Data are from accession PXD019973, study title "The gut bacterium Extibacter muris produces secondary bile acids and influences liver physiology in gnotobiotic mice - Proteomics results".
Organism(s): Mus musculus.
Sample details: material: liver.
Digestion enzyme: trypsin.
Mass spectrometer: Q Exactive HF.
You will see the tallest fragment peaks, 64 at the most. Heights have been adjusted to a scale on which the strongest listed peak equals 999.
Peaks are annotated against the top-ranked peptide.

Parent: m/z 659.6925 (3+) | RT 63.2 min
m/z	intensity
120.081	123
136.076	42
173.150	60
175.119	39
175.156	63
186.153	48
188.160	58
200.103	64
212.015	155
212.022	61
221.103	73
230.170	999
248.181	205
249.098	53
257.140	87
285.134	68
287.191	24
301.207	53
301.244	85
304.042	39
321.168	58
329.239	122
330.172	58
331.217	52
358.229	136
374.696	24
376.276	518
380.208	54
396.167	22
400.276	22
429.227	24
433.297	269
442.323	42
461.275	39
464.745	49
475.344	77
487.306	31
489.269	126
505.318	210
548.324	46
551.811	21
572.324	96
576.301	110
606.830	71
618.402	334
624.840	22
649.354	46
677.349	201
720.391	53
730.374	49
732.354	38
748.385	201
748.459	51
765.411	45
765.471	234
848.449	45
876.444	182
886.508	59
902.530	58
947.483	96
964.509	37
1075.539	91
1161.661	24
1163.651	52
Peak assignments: 376.28: y1 +K[+229.1629], 505.32: y2 +E, 618.40: y3 +L, 765.47: y4 +F, 902.53: y5 +H, 301.21: b1 +[+229.1629]-A, 358.23: b2 +G, 489.27: b3 +M, 576.30: b4 +S, 677.35: b5 +T, 748.39: b6 +A, 876.44: b7 +Q, 947.48: b8 +A, 1075.54: b9 +Q, 487.31: y2-H2O, 606.83: y8-NH3++, 730.37: b6-H2O, 461.28: a3, 649.35: a5, 720.39: a6, 848.45: a7, 200.10: internal-AQ, 257.14: internal-HF-CO, 285.13: internal-HF, 120.08: imm. F, 230.17: whole tag
Peptide candidates: {"[+229.1629]-AGMSTAQAQHFLEK[+229.1629]": "99%"}
Calculated mass: 1976.0555 Da; Precursor mass error: +0.1 ppm; Intensity explained: 64%; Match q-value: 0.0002; From protein: Glutathione S-transferase kappa 1 (Gstk1, Q9DCM2); Precursor neutral mass: 1976.056 Da; Order not fixed by the main ion series: none